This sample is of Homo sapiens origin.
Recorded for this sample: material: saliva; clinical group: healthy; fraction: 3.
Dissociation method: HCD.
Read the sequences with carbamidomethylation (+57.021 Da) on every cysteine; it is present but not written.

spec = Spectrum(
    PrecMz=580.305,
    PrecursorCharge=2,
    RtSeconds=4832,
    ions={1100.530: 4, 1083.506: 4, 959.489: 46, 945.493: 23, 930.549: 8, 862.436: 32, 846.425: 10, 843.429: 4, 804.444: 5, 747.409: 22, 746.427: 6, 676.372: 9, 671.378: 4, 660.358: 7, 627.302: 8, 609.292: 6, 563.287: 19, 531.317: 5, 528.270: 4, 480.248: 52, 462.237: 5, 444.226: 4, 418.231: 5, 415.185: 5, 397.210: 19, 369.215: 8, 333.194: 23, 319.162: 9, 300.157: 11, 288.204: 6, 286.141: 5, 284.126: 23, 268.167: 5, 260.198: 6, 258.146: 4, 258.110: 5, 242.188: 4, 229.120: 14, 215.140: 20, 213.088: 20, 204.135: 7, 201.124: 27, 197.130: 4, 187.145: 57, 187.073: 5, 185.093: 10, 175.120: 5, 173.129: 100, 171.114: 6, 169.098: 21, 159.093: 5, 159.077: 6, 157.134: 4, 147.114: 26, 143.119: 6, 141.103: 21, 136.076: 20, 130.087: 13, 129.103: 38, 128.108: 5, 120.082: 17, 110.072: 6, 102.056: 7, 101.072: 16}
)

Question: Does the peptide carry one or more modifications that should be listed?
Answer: No, none.

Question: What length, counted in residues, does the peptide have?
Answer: It contains 10 residues.

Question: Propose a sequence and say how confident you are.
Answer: TVPDAITEWK (99%)

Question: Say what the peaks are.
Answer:
173.129  a2
187.145  int IT-CO
480.248  y8++
959.489  y8
129.103  y1-H2O
862.436  y7
201.124  b2
147.114  y1
284.126  int PDA
333.194  y2
747.409  y6
215.140  int IT
213.088  int PD
397.210  int PDAI
563.287  y4
130.087  y1-NH3
300.157  int DAI
185.093  int PD-CO
676.372  y5
627.302  int PDAITE
102.056  imm E
159.077  int DA-CO
159.093  imm W
187.073  int DA
462.237  y3
197.130  int VP
444.226  y3-H2O

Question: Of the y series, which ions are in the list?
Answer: y1, y2, y3, y4, y5, y6, y7 and y8.